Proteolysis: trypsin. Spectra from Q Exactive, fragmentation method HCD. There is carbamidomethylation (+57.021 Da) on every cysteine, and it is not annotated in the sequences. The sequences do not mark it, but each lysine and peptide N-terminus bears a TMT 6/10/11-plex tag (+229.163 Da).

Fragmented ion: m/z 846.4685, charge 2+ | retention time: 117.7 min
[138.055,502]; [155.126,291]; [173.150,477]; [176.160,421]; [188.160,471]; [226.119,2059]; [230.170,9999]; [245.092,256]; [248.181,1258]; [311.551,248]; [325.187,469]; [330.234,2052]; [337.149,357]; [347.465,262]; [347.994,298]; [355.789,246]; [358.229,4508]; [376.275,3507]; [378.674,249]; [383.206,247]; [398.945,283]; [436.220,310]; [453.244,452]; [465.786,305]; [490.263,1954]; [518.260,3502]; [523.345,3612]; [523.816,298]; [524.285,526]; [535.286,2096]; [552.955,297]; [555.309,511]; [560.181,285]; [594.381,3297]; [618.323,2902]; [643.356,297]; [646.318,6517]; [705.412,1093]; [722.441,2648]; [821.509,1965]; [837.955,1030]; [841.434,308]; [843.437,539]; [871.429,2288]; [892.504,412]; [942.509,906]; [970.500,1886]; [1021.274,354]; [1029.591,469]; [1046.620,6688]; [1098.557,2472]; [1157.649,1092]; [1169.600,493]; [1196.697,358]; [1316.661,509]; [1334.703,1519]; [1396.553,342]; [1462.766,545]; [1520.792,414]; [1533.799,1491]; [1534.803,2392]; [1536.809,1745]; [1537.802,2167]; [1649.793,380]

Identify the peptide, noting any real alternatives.
1) QCQPQVQAFK 0.99

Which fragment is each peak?
QP internal 226.119, tag ion 230.170, PQV internal 325.187, a1 330.234, b1 358.229, y1 376.275, QPQV internal 453.244, a2 490.263, b2 518.260, y2 523.345, y7++ 523.816, PQVQA internal 524.285, y3 594.381, a3 618.323, b3 646.318, y4-NH3 705.412, y4 722.441, y5 821.509, p-NH3++ 837.955, a5 843.437, b5 871.429, a6 942.509, b6 970.500, y7-NH3 1029.591, y7 1046.620, b7 1098.557, y8-NH3 1157.649, b8 1169.600, b9 1316.661, y9 1334.703

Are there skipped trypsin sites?
None were missed.

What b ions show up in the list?
b1, b2, b3, b5, b6, b7, b8 and b9.

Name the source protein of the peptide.
Cytochrome c oxidase assembly factor 4 homolog, mitochondrial (COA4, Q9NYJ1), residues 53 to 62.

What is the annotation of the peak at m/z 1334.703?
The peak at m/z 1334.703 belongs to y9, i.e. the last 9 residues (CQPQVQAFK), charge 1+.